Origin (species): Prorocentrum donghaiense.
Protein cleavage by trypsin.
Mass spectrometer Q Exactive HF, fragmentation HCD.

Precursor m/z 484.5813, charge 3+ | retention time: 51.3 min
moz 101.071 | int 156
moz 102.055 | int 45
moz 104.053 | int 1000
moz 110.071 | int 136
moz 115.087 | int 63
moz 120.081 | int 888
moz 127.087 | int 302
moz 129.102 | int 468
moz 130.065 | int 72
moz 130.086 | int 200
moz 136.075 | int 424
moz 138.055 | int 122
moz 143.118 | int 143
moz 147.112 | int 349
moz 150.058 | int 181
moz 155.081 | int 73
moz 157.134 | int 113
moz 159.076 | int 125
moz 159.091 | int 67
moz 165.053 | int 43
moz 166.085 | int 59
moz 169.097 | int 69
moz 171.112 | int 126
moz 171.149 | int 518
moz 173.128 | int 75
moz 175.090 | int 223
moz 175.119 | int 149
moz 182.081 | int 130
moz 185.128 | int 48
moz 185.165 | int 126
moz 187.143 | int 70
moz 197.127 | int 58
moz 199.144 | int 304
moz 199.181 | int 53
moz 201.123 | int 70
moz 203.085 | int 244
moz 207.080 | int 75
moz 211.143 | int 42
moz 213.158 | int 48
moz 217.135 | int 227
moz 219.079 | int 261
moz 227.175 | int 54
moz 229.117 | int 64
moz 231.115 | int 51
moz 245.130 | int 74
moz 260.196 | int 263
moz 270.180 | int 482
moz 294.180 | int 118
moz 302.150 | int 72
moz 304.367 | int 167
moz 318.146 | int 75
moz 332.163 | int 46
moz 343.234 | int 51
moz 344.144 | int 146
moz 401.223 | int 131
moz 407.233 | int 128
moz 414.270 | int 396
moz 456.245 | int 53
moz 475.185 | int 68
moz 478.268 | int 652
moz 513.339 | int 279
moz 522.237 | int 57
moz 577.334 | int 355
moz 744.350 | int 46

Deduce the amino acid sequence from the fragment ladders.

Since the precursor at m/z 484.5813 has charge 3+, its neutral mass is 1450.722 Da.

y series (read from the C-terminus; start 19.018, water plus a proton):
y1 147.112: +128.094 = K
y2 260.196: +113.084 = L/I
y3 407.233: +147.037 = M(+15.99)
y4 478.268: +71.035 = A
y5 577.334: +99.066 = V
What remains between the final y ion and the whole peptide (MH+)? 874.40 = unidentified residues

b ladder, starting at 1.007 for a proton, read from the N-terminus:
b2 199.144: +198.137 = a mass that would fit V + V
b3 270.180: +71.036 = A
b4 401.223: +131.043 = M
b ion 744.350: +343.127 = unidentified residues

Across the two ladders, b 744.350 to the complement of y 577.334: 131.05 = M

Reading, N- to C-terminus: {198.137}AM{343.127}MVAM[Oxidation]LK (unresolved stretches are given as masses). L is written for L/I.

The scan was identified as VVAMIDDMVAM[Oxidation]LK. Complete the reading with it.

VV weighs 198.137, for the gap of 198.137.
IDD weighs 343.138, for the gap of 343.127.
Peptide mass: 1450.723 Da (calculated).

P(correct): 99%
Fragment ions: imm M 104.053 | y(1)-H2O 129.102 | y(1)-NH3 130.086 | y(1) 147.112 | a(2) 171.149 | b(2) 199.144 | y(2) 260.196 | b(3) 270.180 | int VAM 302.150 | int VAM[Oxidation] 318.146 | int AM[Oxidation]L 332.163 | y(3)-CH4SO 343.234 | int IDD 344.144 | b(4) 401.223 | y(3) 407.233 | y(4)-CH4SO 414.270 | int MIDD 475.185 | y(4) 478.268 | y(5)-CH4SO 513.339 | y(5) 577.334 | b(7) 744.350